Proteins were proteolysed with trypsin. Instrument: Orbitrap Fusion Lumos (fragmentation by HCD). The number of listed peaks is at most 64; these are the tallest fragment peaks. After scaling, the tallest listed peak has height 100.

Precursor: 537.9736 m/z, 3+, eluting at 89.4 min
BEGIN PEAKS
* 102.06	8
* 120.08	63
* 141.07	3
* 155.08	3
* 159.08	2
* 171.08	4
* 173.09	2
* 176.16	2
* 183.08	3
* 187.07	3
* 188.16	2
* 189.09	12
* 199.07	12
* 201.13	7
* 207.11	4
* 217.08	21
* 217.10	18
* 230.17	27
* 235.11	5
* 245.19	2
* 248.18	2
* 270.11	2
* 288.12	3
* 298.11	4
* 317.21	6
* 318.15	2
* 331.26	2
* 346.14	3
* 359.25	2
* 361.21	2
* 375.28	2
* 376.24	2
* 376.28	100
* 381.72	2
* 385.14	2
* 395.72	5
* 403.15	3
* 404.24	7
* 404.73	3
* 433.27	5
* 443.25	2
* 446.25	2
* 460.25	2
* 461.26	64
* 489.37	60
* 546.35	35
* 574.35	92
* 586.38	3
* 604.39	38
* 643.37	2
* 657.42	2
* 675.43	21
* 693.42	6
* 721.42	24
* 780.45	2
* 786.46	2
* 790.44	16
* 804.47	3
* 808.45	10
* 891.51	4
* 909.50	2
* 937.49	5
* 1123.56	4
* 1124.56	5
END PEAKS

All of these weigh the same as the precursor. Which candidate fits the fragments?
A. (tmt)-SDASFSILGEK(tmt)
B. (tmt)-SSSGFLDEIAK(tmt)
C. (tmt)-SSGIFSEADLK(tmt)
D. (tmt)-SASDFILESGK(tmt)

Chosen: C ((tmt)-SSGIFSEADLK(tmt)).

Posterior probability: 99%
Ions assigned: 376.28 y1 | 489.37 y2 | 245.19 y2^2 | 604.39 y3 | 675.43 y4 | 804.47 y5 | 891.51 y6 | 317.21 b1 | 404.24 b2 | 461.26 b3 | 574.35 b4 | 721.42 b5 | 808.45 b6 | 937.49 b7 | 1123.56 b9 | 359.25 y1-NH3 | 586.38 y3-H2O | 657.42 y4-H2O | 786.46 y5-H2O | 443.25 b3-H2O | 790.44 b6-H2O | 376.24 a2 | 433.27 a3 | 546.35 a4 | 693.42 a5 | 780.45 a6 | 909.50 a7 | 159.08 AD-CO internal | 187.07 AD internal | 189.09 SE-CO internal | 199.07 SE-H2O internal | 207.11 FS-CO internal | 217.08 SE internal | 217.10 FS-H2O internal | 235.11 FS internal | 270.11 SEA-H2O internal | 288.12 SEA internal | 403.15 SEAD internal | 102.06 immonium E | 120.08 immonium F | 230.17 cleaved tag | 1124.56 b9 13C